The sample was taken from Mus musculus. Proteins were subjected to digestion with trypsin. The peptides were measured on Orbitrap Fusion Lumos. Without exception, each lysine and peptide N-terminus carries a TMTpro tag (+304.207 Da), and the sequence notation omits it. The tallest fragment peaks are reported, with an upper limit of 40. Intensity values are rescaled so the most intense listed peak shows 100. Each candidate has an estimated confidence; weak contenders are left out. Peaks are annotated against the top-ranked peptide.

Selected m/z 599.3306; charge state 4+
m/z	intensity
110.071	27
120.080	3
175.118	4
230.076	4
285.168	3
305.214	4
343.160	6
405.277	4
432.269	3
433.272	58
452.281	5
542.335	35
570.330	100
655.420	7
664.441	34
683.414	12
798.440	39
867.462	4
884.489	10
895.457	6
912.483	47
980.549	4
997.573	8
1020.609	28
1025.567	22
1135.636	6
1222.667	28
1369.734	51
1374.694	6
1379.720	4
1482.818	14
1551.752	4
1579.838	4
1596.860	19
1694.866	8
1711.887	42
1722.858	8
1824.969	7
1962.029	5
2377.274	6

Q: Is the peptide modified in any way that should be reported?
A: Modifications to report: none.

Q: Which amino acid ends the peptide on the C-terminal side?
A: Arginine, i.e. R.

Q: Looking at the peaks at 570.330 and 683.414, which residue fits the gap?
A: Subtraction gives 113.084, which matches the residue mass of leucine or isoleucine (L/I) (113.084).

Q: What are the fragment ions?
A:
175.118 y(1) +R
664.441 y(3) +GK
1020.609 y(6) +LQD
1135.636 y(7) +D
1222.667 y(8) +S
1369.734 y(9) +F
1482.818 y(10) +L
1596.860 y(11) +N
1711.887 y(12) +D
1824.969 y(13) +I
1962.029 y(14) +H
433.272 b(1) +Q
570.330 b(2) +H
683.414 b(3) +I
798.440 b(4) +D
912.483 b(5) +N
1025.567 b(6) +L
1374.694 b(9) +FSD
1579.838 y(11)-NH3
1694.866 y(12)-NH3
895.457 b(5)-NH3
405.277 a(1)
542.335 a(2)
655.420 a(3)
884.489 a(5)
997.573 a(6)
230.076 internal DN
343.160 internal IDN
110.071 immonium H
120.080 immonium F
305.214 whole tag

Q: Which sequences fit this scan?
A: QHIDNLFSDLQDGKR
Probability: 0.99

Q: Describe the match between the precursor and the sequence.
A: m/z calculated: 599.3310. Resulting error: -0.6 ppm.

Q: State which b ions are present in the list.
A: b1, b2, b3, b4, b5, b6 and b9.

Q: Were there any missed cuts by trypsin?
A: missed=1; after K14.

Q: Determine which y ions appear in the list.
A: y1, y3, y6, y7, y8, y9, y10, y11, y12, y13 and y14.